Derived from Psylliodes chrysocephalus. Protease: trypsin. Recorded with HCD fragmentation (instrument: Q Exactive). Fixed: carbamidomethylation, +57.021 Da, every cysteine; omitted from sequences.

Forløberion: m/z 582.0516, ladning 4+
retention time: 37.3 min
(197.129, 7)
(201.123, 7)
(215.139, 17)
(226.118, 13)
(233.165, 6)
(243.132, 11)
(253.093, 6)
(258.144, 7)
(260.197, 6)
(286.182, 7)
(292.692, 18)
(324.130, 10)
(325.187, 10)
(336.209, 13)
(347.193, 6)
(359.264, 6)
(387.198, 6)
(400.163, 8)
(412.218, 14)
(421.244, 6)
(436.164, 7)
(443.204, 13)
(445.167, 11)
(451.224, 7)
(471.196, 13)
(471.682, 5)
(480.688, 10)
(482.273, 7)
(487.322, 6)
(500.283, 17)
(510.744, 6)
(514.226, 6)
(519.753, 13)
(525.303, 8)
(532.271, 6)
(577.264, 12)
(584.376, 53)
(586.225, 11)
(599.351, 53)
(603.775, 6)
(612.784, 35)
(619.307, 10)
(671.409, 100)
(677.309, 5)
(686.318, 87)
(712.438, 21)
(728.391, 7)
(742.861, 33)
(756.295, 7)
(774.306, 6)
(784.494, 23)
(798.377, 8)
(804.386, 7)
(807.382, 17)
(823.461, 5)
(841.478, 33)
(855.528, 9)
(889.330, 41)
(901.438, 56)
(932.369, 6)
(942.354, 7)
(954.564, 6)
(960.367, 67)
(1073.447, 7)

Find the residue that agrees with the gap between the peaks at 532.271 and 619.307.
A residue mass of 87.032, that of serine (S), matches the observed gap of 87.036.

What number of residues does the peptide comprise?
Residue count: 23.

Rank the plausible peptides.
GSNKLVIEIFADHPGQSGGAAEK
How sure: 99%
Also possible: none in contention

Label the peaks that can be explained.
347.193 is y3, 532.271 is y6, 619.307 is y7, 804.386 is y9, 901.438 is y10, 451.224 is y10^2, 519.753 is y11^2, 577.264 is y12^2, 612.784 is y13^2, 686.318 is y14^2, 742.861 is y15^2, 807.382 is y16^2, 387.198 is b4, 500.283 is b5, 599.351 is b6, 712.438 is b7, 841.478 is b8, 421.244 is b8^2, 954.564 is b9, 258.144 is y2-H2O, 510.744 is y11-H2O^2, 603.775 is y13-H2O^2, 677.309 is y14-H2O^2, 798.377 is y16-H2O^2, 482.273 is b5-H2O, 823.461 is b8-H2O, 215.139 is int(IE-CO), 243.132 is int(IE), 253.093 is int(DH), 324.130 is int(ADH), 471.196 is int(FADH)
Likely co-fragmented peptide: DFHGETSDAISPQVLK, 3+, precursor 581.96. Ions: 260.197 is y2, 359.264 is y3, 400.163 is b3, 487.322 is y4, 584.376 is y5, 586.225 is b5, 671.409 is y6, 774.306 is b7, 784.494 is y7, 855.528 is y8, 889.330 is b8, 960.367 is b9